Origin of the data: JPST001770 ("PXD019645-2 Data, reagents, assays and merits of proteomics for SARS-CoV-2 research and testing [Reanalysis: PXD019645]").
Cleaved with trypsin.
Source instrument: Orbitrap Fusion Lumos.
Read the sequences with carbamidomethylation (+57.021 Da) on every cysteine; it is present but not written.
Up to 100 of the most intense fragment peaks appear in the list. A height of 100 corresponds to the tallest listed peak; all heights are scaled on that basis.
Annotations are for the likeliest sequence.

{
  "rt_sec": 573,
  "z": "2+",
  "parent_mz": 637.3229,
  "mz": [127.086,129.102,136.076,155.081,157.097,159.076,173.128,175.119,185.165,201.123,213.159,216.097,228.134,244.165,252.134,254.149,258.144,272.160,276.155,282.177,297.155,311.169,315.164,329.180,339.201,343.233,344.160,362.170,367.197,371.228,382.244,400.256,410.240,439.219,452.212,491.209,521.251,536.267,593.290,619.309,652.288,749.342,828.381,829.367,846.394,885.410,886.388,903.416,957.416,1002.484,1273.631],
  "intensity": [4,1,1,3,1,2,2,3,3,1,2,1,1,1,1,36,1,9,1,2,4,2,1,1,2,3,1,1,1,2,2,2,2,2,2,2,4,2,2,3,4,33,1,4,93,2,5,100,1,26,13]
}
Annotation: y1 +R 175.119 | y4 +SCV 521.251 | y5 +M 652.288 | y6 +P 749.342 | y7 +P 846.394 | y8 +G 903.416 | y8(2+) 452.212 | y9 +V 1002.484 | b2 +AS 159.076 | b3 +I 272.160 | b4 +V 371.228 | y7-H2O 828.381 | y7-NH3 829.367 | y8-H2O 885.410 | y8-NH3 886.388 | y11-NH3(2+) 593.290 | b3-H2O 254.149 | b5-H2O 410.240 | a3 244.165 | a4 343.233 | precursor 1273.631 | internal GP-CO 127.086 | internal VG-CO 129.102 | internal GP 155.081 | internal VG 157.097 | internal SI-CO 173.128 | internal IV-CO 185.165 | internal SI 201.123 | internal IV 213.159 | internal GPP 252.134
Match: ASIVGPPMSCVR
Confidence in the match: 99%
Modifications: only the fixed ones | Calculated mass: 1272.6319 Da | Precursor error: -0.5 ppm | Explained intensity: 91% | Measured neutral mass: 1272.631 Da | Residues whose order the peaks leave open: A1-S2, S9-V11